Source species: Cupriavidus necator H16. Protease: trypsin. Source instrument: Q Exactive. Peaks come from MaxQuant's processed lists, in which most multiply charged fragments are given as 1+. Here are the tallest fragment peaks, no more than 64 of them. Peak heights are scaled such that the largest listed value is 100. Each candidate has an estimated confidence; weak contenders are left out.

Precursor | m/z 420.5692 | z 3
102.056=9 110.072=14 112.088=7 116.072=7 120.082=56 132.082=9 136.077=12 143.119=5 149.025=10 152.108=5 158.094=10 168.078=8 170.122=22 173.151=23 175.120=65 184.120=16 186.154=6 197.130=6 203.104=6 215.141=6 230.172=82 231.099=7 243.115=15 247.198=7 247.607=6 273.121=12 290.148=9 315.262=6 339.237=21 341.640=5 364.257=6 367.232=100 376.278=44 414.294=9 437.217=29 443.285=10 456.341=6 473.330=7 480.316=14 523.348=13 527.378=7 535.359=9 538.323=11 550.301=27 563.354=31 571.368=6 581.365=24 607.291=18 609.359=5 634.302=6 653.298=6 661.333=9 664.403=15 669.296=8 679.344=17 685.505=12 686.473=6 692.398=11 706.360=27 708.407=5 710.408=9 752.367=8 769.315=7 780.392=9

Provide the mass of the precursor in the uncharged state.
1258.686 Da. Working: subtract the proton mass 1.00728 from the m/z, then multiply by 3.

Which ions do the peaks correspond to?
| m/z | ion |
|---|---|
| 175.12 | y_1 |
| 290.15 | y_2 |
| 437.22 | y_3 |
| 550.30 | y_4 |
| 679.34 | y_5 |
| 780.39 | y_6 |
| 367.23 | b_1 |
| 184.12 | b_1++ |
| 480.32 | b_2 |
| 581.37 | b_3 |
| 710.41 | b_4 |
| 158.09 | y_1-NH3 |
| 273.12 | y_2-NH3 |
| 661.33 | y_5-H2O |
| 563.35 | b_3-H2O |
| 692.40 | b_4-H2O |
| 339.24 | a_1 |
| 197.13 | internal LT-H2O |
| 203.10 | internal TE-CO |
| 215.14 | internal LT |
| 231.10 | internal TE |
| 102.06 | immonium E |
| 110.07 | immonium H |
| 112.09 | immonium R-NH3 |
| 120.08 | immonium F |
| 230.17 | tag ion |

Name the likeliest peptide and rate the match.
(tmt)-HLTELFDR [very high]

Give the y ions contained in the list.
y1, y2, y3, y4, y5 and y6.

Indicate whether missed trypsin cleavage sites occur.
No.